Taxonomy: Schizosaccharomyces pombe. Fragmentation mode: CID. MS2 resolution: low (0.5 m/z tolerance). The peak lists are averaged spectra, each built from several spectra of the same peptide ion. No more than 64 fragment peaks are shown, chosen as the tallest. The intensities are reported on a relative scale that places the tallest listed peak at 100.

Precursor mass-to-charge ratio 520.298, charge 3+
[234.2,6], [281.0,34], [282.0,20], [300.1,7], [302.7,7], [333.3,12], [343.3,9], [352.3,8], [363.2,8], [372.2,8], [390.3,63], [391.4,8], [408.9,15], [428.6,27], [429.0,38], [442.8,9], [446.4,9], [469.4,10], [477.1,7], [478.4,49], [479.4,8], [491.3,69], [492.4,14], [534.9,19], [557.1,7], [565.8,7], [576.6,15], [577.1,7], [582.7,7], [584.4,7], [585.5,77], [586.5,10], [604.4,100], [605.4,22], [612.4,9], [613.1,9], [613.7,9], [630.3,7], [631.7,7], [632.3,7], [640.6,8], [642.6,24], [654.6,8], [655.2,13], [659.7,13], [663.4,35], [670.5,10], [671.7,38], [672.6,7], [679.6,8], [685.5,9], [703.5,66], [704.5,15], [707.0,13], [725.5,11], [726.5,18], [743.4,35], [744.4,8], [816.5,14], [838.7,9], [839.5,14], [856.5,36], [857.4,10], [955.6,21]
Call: NSNLGGSLLVLTGVSK (confidence 0.99)
Molecular formula: C67H119N19O23; Theoretical neutral mass: 1557.8726 Da; Cleavages seen: 11 of 15; Protein match: 4-nitrophenylphosphatase (pho2, Q00472); Order not fixed by the main ion series: N1-S2, N3-L4, G5-S7
Peak annotations: y2 = 234.2 | y6^2 = 302.7 | y3 = 333.3 | y7^2 = 352.3 | b8-18^2 = 363.2 | y4 = 390.3 | y4 13C = 391.4 | y8^2 = 408.9 | b9^2 = 429.0 | b10-18^2 = 469.4 | b10^2 = 478.4 | y5 = 491.3 | y5 13C = 492.4 | b11^2 = 534.9 | y12^2 = 565.8 | b12-18^2 = 576.6 | b12^2 = 585.5 | y6 = 604.4 | y6 13C = 605.4 | b7-18 = 612.4 | b7 = 630.3 | b14-18^2 = 654.6 | b14^2 = 663.4 | y14^2 = 679.6 | y7-18 = 685.5 | y7 = 703.5 | y7 13C = 704.5 | b15^2 = 707.0 | b8 = 743.4 | b8 13C = 744.4 | y8 = 816.5 | b9-17 = 839.5 | b9 = 856.5 | b9 13C = 857.4 | b10 = 955.6